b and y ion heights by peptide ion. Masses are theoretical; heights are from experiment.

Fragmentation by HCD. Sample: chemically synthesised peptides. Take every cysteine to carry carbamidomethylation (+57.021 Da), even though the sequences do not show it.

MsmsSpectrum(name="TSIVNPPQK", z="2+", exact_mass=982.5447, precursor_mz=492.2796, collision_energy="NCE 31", mz=np.array([469.277,682.388,583.320,795.472,189.087,372.224,882.504,302.171,147.113,401.239,275.171,398.240,515.282,292.164,441.756,341.698]), int=np.array([100,55,41,36,24,12,10,8,3,2,2,1,1,1,1,1]), assignment=["y4","y6","y5","y7","b2","y3","y8","b3","y1","b4","y2","y7²⁺","b5","y5²⁺","y8²⁺","y6²⁺"])

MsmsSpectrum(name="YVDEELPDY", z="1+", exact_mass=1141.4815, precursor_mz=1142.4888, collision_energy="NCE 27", mz=np.array([394.161,636.251,507.245,749.335,378.166,263.139,297.108,846.388,182.081,961.415,765.330]), int=np.array([100,66,33,27,24,11,7,1,1,1,1]), assignment=["y3","b5","y4","b6","b3","b2","y2","b7","y1","b8","y6"])

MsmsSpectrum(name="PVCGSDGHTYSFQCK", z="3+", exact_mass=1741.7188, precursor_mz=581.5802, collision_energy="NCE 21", mz=np.array([582.270,773.806,197.128,564.251,456.187,693.791,405.664,823.340,616.240,357.159,832.366,669.302,147.113,933.413,467.210,307.143]), int=np.array([100,12,5,4,2,2,2,2,2,1,1,1,1,1,1,1]), assignment=["y4","y13²⁺","b2","y9²⁺","b9²⁺","y12²⁺","b8²⁺","y14²⁺","b6","b3","y6","y5","y1","y7","y7²⁺","y2"])